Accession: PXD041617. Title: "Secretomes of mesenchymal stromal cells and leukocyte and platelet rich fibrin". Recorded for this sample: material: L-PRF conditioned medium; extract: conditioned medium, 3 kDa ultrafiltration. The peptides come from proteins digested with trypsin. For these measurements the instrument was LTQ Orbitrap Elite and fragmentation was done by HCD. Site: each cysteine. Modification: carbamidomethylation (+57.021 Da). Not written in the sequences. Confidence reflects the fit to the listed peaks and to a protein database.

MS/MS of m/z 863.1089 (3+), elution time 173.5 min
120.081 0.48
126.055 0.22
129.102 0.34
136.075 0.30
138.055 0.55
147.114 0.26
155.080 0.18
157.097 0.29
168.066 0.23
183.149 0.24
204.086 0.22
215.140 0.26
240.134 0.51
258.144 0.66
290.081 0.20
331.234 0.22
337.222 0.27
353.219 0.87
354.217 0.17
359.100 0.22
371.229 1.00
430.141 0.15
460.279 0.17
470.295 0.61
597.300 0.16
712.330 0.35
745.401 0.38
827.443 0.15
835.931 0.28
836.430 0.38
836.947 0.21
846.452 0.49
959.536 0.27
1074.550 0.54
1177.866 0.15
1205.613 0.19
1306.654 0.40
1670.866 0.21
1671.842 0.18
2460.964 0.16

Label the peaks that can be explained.
371.229 b_3, 353.219 b_3-H2O, 258.144 b_2, 470.295 b_4, 1074.550 y_10, 240.134 b_2-H2O, 846.452 y_8, 1306.654 y_12, 745.401 y_7, 836.430 y_16++ 13C, 129.102 a_1, 157.097 b_1, 835.931 y_16++, 959.536 y_9, 147.114 y_1, 215.140 internal TL, 331.234 y_3, 1670.866 y_16, 290.081 internal CE, 1205.613 y_11, 155.080 internal PG, 460.279 y_4

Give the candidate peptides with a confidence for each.
1. [+43.0058]-LTLVCESAPGPITMDLTGDLEALK: good, 90%

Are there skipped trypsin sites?
No.